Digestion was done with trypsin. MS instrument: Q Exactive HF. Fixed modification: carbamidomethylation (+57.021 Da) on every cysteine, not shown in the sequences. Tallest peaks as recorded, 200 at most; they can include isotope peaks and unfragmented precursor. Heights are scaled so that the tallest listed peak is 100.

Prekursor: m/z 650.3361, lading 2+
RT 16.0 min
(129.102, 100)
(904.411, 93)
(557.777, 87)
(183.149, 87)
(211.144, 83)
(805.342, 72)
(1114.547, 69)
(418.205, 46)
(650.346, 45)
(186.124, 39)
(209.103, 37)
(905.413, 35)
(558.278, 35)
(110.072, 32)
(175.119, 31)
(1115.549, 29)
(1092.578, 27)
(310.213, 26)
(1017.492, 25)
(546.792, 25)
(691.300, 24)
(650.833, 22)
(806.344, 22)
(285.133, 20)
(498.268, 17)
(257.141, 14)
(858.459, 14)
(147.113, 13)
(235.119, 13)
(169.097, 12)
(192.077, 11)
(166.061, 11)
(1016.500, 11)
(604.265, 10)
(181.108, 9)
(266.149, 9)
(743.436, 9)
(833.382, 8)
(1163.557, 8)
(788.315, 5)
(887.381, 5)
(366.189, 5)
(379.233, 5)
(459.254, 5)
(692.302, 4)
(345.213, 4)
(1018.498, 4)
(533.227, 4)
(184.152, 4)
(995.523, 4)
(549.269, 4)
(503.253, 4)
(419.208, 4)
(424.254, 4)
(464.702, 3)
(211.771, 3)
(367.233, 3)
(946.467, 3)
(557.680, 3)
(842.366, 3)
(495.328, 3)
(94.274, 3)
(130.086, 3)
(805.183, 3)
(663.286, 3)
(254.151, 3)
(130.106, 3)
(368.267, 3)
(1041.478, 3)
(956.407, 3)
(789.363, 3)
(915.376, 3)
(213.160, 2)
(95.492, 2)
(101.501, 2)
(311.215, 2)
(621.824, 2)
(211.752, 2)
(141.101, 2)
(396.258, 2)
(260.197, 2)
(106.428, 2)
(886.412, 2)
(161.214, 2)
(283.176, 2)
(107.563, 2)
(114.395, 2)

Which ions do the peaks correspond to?
175.12 (y1 +R), 418.21 (y4 +AGD), 533.23 (y5 +D), 604.27 (y6 +A), 691.30 (y7 +S), 805.34 (y8 +N), 904.41 (y9 +V), 1017.49 (y10 +I), 1114.55 (y11 +P), 557.78 (y11^2+), 621.82 (y12^2+ +K), 186.12 (b2 +GK), 283.18 (b3 +P), 396.26 (b4 +I), 495.33 (b5 +V), 788.32 (y8-NH3), 887.38 (y9-NH3), 549.27 (y11-NH3^2+), 169.10 (b2-NH3), 266.15 (b3-NH3), 379.23 (b4-NH3), 368.27 (a4), 183.15 (int(PI-CO)), 211.14 (int(PI)), 213.16 (int(IV)), 310.21 (int(PIV)), 424.25 (int(PIVN)), 184.15 (int(PI-CO) isotope), 311.22 (int(PIV) isotope), 419.21 (y4 isotope), 558.28 (y11^2+ isotope), 692.30 (y7 isotope), 806.34 (y8 isotope), 905.41 (y9 isotope), 1018.50 (y10 isotope), 1115.55 (y11 isotope)

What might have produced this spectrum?
GKPIVNSADAGDR
P(correct): 99%

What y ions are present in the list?
y1, y4, y5, y6, y7, y8, y9, y10, y11 and y12.

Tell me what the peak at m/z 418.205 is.
The signal at m/z 418.205 corresponds to y4, namely the last 4 residues (AGDR), charge 1+.